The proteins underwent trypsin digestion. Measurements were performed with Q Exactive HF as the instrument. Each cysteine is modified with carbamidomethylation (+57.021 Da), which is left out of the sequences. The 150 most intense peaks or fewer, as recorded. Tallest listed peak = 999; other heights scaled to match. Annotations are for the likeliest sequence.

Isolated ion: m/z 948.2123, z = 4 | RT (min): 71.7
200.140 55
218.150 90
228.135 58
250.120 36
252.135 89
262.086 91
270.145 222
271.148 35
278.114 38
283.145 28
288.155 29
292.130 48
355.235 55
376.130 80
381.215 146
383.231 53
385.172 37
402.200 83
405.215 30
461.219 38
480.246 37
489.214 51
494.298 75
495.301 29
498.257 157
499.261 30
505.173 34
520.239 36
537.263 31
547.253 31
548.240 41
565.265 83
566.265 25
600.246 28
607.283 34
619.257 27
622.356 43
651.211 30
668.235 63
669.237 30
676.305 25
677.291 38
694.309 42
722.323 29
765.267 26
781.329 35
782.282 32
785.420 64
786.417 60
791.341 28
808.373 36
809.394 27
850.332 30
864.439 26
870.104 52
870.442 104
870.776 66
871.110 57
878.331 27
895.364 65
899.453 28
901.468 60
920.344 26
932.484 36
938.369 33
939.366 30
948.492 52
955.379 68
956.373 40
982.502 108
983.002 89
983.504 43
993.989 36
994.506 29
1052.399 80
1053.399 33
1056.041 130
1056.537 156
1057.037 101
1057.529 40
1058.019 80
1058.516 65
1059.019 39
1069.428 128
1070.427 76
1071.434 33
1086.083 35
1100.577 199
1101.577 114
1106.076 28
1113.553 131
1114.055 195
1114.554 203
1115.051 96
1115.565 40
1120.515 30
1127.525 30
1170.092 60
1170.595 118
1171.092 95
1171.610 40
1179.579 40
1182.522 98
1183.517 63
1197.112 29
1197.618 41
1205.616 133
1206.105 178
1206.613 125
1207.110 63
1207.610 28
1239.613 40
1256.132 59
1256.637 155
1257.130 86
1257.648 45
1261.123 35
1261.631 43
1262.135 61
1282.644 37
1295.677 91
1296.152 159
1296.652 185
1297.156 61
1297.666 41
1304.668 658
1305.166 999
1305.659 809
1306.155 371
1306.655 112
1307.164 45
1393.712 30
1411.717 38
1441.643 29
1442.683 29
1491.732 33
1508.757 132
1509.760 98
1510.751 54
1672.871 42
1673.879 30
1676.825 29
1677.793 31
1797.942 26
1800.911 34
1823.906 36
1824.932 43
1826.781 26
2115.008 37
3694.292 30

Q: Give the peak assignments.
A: y2 +AK 218.15, y3 +Y 381.22, y4 +L 494.30, y5 +Q 622.36, y6 +Y 785.42, y7 +F 932.48, y9 +PA 1100.58, y14 1672.87, y15 +Q 1800.91, y16++ +Y 982.50, y17++ +F 1056.04, y18++ +D 1113.55, y19++ +L 1170.09, y20++ +A 1205.62, y21++ +T 1256.13, y22++ +P 1304.67, y22+++ 870.10, y25++ +M[+15.9949]NI 1491.73, b3 +SSI 288.16, b4 +N 402.20, b5 +Y 565.27, b6 +E 694.31, b8 +NM[+15.9949] 955.38, b9 +N 1069.43, b10 +I 1182.52, y2-H2O 200.14, y20-NH3++ 1197.11, y22-H2O++ 1295.68, y22-NH3++ 1296.15, b3-H2O 270.15, b4-NH3 385.17, b5-H2O 547.25, b5-NH3 548.24, b6-H2O 676.31, b6-NH3 677.29, b8-NH3 938.37, b9-NH3 1052.40, int IN 228.14, int NY-CO 250.12, int NM[+15.9949] 262.09, int NY 278.11, int YQ 292.13, int NM[+15.9949]N 376.13, int IPTA 383.23, int YQL 405.22, int NM[+15.9949]NI 489.21, int PTALD 498.26, int ENM[+15.9949]N 505.17, int INYE 520.24, b3-H2O isotope 271.15, y4 isotope 495.30, int PTALD isotope 499.26, b5 isotope 566.27, y6 isotope 786.42, y22+++ isotope 870.44, y22+++ 2nd isotope 870.78, y22+++ 3rd isotope 871.11, b8-NH3 isotope 939.37, y16++ isotope 983.00, y16++ 2nd isotope 983.50, b9-NH3 isotope 1053.40, y17++ isotope 1056.54, y17++ 2nd isotope 1057.04, y17++ 3rd isotope 1057.53, b9 isotope 1070.43, b9 2nd isotope 1071.43, y9 isotope 1101.58, y18++ isotope 1114.06, y18++ 2nd isotope 1114.55, y18++ 3rd isotope 1115.05, y19++ isotope 1170.60, y19++ 2nd isotope 1171.09, b10 isotope 1183.52, y20-NH3++ isotope 1197.62, y21++ isotope 1256.64, y21++ 2nd isotope 1257.13, y22-NH3++ isotope 1296.65, y22-NH3++ 2nd isotope 1297.16, y22-NH3++ 3rd isotope 1297.67, y22++ isotope 1305.17, y22++ 2nd isotope 1305.66, y22++ 3rd isotope 1306.16, y14 isotope 1673.88

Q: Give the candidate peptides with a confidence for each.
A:
1. SSINYENM[+15.9949]NIPTALDFYQTSLRDPAFYQLYAK [very high, 99%]

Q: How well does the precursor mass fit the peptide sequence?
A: The calculated m/z is 948.2081, so the error is +4.4 ppm.

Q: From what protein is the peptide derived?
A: Arylphorin (LOC113516268, Q24995), residues 405 to 436.

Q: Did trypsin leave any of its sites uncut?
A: missed=1; after R22.